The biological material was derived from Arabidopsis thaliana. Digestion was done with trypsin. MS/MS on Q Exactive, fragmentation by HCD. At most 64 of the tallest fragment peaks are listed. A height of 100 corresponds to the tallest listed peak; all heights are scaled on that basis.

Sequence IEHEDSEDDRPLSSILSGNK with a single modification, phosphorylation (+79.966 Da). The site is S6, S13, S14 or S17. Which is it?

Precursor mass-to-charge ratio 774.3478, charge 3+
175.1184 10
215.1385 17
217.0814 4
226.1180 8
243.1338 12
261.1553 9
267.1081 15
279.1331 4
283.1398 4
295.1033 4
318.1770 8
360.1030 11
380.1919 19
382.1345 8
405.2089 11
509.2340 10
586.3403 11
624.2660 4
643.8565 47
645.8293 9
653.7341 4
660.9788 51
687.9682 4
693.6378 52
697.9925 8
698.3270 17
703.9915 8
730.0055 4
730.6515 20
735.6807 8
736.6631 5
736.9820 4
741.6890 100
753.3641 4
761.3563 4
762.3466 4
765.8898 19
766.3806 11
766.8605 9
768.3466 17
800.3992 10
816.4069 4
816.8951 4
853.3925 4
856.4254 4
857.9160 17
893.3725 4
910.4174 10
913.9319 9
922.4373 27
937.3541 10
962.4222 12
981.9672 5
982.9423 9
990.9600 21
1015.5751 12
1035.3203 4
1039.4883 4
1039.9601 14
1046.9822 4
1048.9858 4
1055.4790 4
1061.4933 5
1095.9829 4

S6 accounts for y_12++ at 643.8565, y_14++ at 765.8898 and y_10+ at 1015.5751, which S13 cannot do. Agreement with y_12++ at 643.8565, y_14++ at 765.8898 and y_10+ at 1015.5751 is found for S6 but not for S14. y_12++ at 643.8565, y_14++ at 765.8898 and y_10+ at 1015.5751: consistent with S6, not with S17. The location is S6: IEHEDS(ph)EDDRPLSSILSGNK.

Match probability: 0.99
Assigned peaks: 215.1385 -> a_2+, 243.1338 -> b_2+, 261.1553 -> y_2+, 267.1081 -> int EH, 318.1770 -> y_3+, 360.1030 -> int EDD, 380.1919 -> b_3+, 382.1345 -> int HED, 405.2089 -> y_4+, 509.2340 -> b_4+, 586.3403 -> y_11++, 624.2660 -> b_5+, 643.8565 -> y_12++, 653.7341 -> b_10++, 693.6378 -> y_18+++, 741.6890 -> parent-H3PO4+++, 765.8898 -> y_14++, 768.3466 -> parent-H2O+++, 800.3992 -> y_15-H3PO4++, 853.3925 -> b_15-H3PO4++, 857.9160 -> y_16-H3PO4++, 893.3725 -> b_15-H2O++, 922.4373 -> y_17-H3PO4++, 937.3541 -> b_8-H3PO4+, 962.4222 -> y_17-H2O++, 990.9600 -> y_18-H3PO4++, 1015.5751 -> y_10+, 1035.3203 -> b_8+, 1039.9601 -> y_18++, 1055.4790 -> y_19-H3PO4++